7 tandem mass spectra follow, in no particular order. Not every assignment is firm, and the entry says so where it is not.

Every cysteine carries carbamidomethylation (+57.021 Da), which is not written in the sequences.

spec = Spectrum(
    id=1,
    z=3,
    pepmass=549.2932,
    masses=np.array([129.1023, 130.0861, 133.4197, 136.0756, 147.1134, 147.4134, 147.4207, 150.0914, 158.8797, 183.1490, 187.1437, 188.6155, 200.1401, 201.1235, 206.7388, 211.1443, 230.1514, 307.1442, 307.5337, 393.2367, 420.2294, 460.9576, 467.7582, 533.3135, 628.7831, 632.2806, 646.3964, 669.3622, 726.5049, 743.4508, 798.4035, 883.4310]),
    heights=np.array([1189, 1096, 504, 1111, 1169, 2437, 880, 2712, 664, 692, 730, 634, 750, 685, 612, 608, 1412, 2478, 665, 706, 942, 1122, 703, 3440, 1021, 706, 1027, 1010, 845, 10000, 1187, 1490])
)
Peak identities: -
Leading candidate: unknown

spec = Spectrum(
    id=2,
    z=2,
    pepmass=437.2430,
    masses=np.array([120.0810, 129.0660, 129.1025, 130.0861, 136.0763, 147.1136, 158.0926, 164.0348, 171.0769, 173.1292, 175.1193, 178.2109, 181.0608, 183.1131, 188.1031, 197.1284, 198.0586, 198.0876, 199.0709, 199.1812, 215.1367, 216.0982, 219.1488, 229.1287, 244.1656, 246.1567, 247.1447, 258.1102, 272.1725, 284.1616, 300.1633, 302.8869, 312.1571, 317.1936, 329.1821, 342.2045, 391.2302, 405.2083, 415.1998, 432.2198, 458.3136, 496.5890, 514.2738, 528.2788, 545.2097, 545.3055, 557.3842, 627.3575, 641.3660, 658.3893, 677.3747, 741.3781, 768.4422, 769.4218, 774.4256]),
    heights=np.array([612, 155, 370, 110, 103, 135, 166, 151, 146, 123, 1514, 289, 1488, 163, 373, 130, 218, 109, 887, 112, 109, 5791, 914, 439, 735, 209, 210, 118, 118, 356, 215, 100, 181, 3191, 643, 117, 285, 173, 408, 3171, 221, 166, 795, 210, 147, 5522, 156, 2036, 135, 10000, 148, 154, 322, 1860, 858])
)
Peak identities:
158.0926 y1-NH3
175.1193 y1
188.1031 a2
198.0876 b2-H2O
199.0709 b2-NH3
216.0982 b2
229.1287 y2-NH3
246.1567 y2
258.1102 int(DAA)
300.1633 y3-NH3
312.1571 b3-NH3
317.1936 y3
329.1821 b3
342.2045 int(LLD)
432.2198 y4
528.2788 y5-NH3
545.3055 y5
641.3660 y6-NH3
658.3893 y6
768.4422 y7-H2O
769.4218 y7-NH3
Leading candidate: SQLLDAAR, highly likely, 95%

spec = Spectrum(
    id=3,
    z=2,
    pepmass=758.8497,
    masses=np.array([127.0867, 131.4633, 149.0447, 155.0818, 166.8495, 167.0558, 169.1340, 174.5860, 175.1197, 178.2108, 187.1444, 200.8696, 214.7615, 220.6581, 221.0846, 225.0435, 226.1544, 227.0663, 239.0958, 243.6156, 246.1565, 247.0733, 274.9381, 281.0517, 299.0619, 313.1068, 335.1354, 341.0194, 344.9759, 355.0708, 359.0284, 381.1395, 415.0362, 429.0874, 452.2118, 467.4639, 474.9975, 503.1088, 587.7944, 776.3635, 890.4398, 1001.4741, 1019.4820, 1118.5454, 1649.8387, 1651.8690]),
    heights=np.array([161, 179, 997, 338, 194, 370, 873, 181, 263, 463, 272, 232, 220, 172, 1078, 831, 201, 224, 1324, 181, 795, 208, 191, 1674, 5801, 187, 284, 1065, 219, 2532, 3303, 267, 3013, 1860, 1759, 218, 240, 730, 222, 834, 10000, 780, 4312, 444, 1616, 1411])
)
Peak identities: -
Leading candidate: no peptide assigned

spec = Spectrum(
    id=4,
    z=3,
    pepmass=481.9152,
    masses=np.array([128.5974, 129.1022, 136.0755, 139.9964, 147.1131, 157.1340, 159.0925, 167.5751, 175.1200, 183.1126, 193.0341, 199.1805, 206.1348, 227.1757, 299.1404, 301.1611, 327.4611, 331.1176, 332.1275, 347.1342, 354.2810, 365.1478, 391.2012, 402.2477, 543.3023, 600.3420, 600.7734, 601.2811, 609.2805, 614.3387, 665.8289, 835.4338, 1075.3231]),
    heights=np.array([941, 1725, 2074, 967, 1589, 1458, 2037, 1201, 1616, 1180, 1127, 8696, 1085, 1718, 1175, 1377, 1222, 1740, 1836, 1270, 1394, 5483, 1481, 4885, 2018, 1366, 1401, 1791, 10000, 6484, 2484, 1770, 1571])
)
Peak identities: -
Leading candidate: unidentified

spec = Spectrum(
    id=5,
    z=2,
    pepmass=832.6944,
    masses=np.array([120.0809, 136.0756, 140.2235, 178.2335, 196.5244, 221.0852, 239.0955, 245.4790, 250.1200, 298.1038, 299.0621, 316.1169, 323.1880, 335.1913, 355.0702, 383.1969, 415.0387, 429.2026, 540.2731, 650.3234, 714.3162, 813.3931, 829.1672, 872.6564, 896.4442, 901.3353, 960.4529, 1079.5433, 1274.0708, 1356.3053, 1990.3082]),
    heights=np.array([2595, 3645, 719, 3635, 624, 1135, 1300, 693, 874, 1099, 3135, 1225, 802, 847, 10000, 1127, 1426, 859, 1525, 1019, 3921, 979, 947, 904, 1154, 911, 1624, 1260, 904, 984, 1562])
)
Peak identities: -
Leading candidate: unknown

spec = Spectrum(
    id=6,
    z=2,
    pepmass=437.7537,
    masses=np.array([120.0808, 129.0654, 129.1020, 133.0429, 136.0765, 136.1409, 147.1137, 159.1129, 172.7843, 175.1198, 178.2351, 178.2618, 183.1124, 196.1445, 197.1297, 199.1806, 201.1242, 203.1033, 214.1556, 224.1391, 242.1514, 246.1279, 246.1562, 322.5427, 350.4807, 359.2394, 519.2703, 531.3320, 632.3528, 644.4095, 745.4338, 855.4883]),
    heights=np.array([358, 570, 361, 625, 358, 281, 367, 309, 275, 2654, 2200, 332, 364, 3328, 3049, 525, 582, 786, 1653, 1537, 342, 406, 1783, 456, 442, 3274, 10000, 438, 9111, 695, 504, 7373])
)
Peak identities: -
Leading candidate: no reliable match

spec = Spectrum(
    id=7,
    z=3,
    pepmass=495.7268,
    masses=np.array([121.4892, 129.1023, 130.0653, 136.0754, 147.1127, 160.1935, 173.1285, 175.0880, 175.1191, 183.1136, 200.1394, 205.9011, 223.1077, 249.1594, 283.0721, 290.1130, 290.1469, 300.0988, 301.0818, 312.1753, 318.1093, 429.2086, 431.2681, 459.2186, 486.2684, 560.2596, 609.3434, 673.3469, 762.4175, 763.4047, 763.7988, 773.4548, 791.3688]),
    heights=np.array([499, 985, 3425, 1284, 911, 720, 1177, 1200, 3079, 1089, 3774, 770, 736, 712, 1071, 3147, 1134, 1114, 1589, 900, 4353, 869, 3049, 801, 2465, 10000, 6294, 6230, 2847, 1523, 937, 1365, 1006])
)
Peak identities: -
Leading candidate: no confident match

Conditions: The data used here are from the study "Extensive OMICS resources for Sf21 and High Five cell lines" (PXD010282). Species in the dataset: Spodoptera frugiperda and Trichoplusia ni. Protease: trypsin. Charge deconvolution was applied to those fragments whose charge was readable.